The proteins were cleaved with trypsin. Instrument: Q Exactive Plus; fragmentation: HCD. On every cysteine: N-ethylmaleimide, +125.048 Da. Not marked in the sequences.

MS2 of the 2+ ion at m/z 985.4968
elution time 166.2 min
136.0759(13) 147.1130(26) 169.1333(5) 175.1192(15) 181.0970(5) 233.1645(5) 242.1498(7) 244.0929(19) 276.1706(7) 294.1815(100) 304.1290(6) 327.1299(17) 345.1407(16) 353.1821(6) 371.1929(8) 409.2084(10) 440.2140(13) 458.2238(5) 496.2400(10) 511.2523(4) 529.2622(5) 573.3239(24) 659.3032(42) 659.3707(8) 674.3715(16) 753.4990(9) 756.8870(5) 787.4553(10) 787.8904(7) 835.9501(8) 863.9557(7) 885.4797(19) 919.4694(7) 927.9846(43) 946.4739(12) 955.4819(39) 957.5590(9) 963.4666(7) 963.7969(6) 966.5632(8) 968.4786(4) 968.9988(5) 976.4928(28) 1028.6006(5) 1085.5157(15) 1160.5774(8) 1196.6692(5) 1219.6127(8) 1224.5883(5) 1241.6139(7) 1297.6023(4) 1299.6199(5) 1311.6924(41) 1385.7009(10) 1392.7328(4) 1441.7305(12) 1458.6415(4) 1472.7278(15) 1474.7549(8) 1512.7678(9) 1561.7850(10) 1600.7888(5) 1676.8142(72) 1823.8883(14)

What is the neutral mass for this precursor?
The neutral mass is 1968.979 Da, from (m/z − 1.00728) × 2.

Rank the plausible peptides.
DQTLASLRPTLDYSDFK, near certain, 99%

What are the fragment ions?
ion	m/z
Y immonium	136.0759
y1	147.1130
b2	244.0929
y2-H2O	276.1706
y2	294.1815
b3-H2O	327.1299
b3	345.1407
y3	409.2084
b4-H2O	440.2140
b4	458.2238
y4	496.2400
b5-H2O	511.2523
b5	529.2622
y5	659.3032
y13²⁺	756.8870
y15²⁺	863.9557
b8	885.4797
y16-NH3²⁺	919.4694
y16²⁺	927.9846
precursor-H2O²⁺	976.4928
y9	1085.5157
b11	1196.6692
y10-NH3	1224.5883
y10	1241.6139
b12	1311.6924
y12	1441.7305
b13	1474.7549
y13	1512.7678
b14	1561.7850
b15	1676.8142
b16	1823.8883

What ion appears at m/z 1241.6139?
The identity of the m/z 1241.6139 peak is y10: the last 10 residues (RPTLDYSDFK), charge 1+.

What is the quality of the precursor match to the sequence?
The error is -0.1 ppm relative to the theoretical m/z of 985.4969.

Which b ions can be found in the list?
b2, b3, b4, b5, b8, b11, b12, b13, b14, b15 and b16.